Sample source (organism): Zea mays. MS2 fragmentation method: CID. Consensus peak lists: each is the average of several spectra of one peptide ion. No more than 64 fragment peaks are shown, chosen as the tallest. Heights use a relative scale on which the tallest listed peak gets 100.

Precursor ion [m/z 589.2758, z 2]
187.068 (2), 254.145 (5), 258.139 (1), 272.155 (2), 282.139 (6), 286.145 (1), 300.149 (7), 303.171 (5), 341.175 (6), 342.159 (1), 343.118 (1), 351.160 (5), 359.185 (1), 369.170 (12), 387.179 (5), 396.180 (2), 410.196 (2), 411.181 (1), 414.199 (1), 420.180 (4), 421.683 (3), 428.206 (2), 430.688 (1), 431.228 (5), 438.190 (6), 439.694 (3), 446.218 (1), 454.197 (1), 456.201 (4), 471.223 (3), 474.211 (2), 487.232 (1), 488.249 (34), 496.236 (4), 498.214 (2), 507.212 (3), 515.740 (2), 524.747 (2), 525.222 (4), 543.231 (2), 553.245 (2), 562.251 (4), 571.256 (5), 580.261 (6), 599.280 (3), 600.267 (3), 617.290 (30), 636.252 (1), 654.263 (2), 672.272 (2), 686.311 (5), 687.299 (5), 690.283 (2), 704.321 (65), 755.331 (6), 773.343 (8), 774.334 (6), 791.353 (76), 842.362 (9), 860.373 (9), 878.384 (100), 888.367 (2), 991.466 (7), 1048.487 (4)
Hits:
1. EGLSSSEGQQR - confident
Modifications: none; Bond coverage: 9 of 10; Residues the ladder does not order: Q10-R11
Marked peaks:
- 187.068: b2
- 258.139: int. GLS
- 272.155: a3
- 282.139: b3-H2O
- 286.145: y2-NH3
- 300.149: b3
- 303.171: y2
- 359.185: a4
- 369.170: b4-H2O
- 387.179: b4
- 396.180: y7^2
- 414.199: y3-NH3
- 430.688: y8-H2O^2
- 431.228: y3
- 439.694: y8^2
- 446.218: a5
- 456.201: b5-H2O
- 471.223: y4-NH3
- 474.211: b5
- 487.232: y9-H2O^2
- 488.249: y4
- 496.236: y9^2
- 515.740: y10-H2O^2
- 524.747: y10^2
- 543.231: b6-H2O
- 580.261: parent-H2O^2
- 599.280: y5-H2O
- 600.267: y5-NH3
- 617.290: y5
- 672.272: b7-H2O
- 686.311: y6-H2O
- 687.299: y6-NH3
- 690.283: b7
- 704.321: y6
- 773.343: y7-H2O
- 774.334: y7-H2O 13C
- 791.353: y7
- 860.373: y8-H2O
- 878.384: y8
- 991.466: y9
- 1048.487: y10